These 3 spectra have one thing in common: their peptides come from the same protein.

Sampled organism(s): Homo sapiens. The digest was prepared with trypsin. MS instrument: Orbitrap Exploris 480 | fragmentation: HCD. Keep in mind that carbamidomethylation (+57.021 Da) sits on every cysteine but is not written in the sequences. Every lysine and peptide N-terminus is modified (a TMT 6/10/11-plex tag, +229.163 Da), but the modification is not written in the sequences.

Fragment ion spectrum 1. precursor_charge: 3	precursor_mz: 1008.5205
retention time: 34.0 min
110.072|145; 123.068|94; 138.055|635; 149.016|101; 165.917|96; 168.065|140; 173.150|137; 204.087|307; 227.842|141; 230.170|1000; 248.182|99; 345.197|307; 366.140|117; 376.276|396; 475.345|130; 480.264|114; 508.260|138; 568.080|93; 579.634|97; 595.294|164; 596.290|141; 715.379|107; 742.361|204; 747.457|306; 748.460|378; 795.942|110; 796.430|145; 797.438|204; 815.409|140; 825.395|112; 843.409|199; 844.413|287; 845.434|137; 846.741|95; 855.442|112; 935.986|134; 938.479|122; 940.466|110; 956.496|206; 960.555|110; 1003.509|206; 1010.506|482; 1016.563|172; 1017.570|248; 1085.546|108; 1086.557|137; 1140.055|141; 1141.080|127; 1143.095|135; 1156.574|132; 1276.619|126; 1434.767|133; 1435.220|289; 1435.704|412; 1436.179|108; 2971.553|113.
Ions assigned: y1 +K 376.276 | y2 +V 475.345 | y5 +GTN 747.457 | y8 +GPD 1016.563 | y11++ +CGK 795.942 | b1 +D 345.197 | b2 +Y 508.260 | b3 +S 595.294 | b4 +F 742.361 | b5 +T 843.409 | b6 +I 956.496 | b5-H2O 825.395 | b6-H2O 938.479 | a5 815.409 | cleaved tag 230.170
Peptide matches:
1) DYSFTIQAYDCGKGPDGTNVK (high, 99%)

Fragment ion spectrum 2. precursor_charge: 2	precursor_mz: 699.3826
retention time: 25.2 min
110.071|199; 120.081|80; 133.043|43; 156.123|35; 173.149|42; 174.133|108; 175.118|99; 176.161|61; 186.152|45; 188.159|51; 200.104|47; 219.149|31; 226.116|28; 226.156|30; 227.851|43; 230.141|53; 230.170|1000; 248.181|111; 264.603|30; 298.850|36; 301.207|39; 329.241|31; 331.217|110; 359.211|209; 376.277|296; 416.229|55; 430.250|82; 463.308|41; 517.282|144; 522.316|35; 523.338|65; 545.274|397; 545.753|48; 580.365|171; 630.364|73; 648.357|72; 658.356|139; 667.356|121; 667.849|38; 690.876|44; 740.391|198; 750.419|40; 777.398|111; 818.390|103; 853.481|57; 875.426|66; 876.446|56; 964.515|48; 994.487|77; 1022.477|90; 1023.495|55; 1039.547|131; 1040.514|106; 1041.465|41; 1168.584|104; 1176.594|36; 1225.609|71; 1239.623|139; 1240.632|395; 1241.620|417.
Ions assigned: y1 +K 376.277 | y2 +F 523.338 | y3 +G 580.365 | y4 +C 740.391 | y5 +I 853.481 | y7 +GE 1039.547 | b1 +E 359.211 | b2 +G 416.229 | b3 +E 545.274 | b4 +I 658.356 | b5 +C 818.390 | b6 +G 875.426 | b7 +F 1022.477 | y6-H2O 964.515 | a1 331.217 | a3 517.282 | a4 630.364 | a7 994.487 | precursor-NH3++ 690.876 | F immonium 120.081 | C(cam) immonium 133.043 | cleaved tag 230.170
Peptide matches:
1) EGEICGFK (fairly high, 90%)

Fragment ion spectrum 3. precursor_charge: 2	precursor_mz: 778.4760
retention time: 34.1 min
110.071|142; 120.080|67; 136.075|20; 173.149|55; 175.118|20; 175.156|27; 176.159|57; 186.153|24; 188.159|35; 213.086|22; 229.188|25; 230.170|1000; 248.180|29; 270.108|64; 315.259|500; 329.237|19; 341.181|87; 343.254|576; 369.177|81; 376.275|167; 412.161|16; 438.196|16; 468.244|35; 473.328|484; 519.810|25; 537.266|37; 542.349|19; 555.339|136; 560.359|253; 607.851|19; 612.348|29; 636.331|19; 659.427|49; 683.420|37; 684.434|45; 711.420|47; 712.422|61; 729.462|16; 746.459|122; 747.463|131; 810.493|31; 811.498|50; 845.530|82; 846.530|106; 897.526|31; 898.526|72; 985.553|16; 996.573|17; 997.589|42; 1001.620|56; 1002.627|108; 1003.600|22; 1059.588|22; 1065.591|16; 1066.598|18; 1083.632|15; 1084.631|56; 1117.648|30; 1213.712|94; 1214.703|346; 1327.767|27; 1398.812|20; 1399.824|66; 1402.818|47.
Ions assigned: y1 +K 376.275 | y2 +P 473.328 | y3 +S 560.359 | y4 +V 659.427 | y5 +S 746.459 | y6 +V 845.530 | y8 +GV 1001.620 | y10 +PD 1213.712 | b1 +I 343.254 | b3 +PD 555.339 | b4 +G 612.348 | b5 +V 711.420 | b6 +V 810.493 | b7 +S 897.526 | b9 +VS 1083.632 | y3-H2O 542.349 | a1 315.259 | int. PD 213.086 | int. PDG 270.108 | int. PDGV 369.177 | int. PDGVV 468.244 | cleaved tag 230.170
Peptide matches:
1) IPDGVVSVSPK (high, 99%)

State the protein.
Calsyntenin-1 (CLSTN1, O94985).

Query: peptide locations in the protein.
EGEICGFK (81-88), DYSFTIQAYDCGKGPDGTNVK (123-143), IPDGVVSVSPK (373-383).

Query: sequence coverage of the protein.
They account for 40 of the protein's 981 residues (4%).